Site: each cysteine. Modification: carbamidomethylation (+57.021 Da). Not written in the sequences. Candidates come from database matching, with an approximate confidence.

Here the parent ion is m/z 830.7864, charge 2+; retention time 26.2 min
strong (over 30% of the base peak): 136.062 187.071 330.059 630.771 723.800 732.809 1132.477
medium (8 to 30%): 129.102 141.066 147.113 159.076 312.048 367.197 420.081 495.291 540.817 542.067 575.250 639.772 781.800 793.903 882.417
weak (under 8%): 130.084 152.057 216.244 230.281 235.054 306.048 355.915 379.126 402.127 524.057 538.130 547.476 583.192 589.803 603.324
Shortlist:
#1 GEES(+79.97)S(+79.97)EEEEKGYK: 90%
Modified residues: phosphorylation on S4 and phosphorylation on S5
Elemental formula: C61H95N15O35P2
Explained intensity: 21%
Backbone bonds with an ion: 5 of 12
Protein: HIRA-interacting protein 3 (HIRIP3, Q9BW71)
Species: Homo sapiens
Order taken from the database: G1-E2, E3-E6, G11-Y12
Annotated peaks: 129.102 (y1-H2O), 147.113 (y1), 159.076 (a2), 187.071 (b2), 367.197 (y3), 495.291 (y4), 781.800 (precursor-H3PO4++), 882.417 (y7)

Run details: Organism(s): Homo sapiens. The sample: material: cancer cell line. The proteins had been digested by trypsin. MS used: Q Exactive Plus.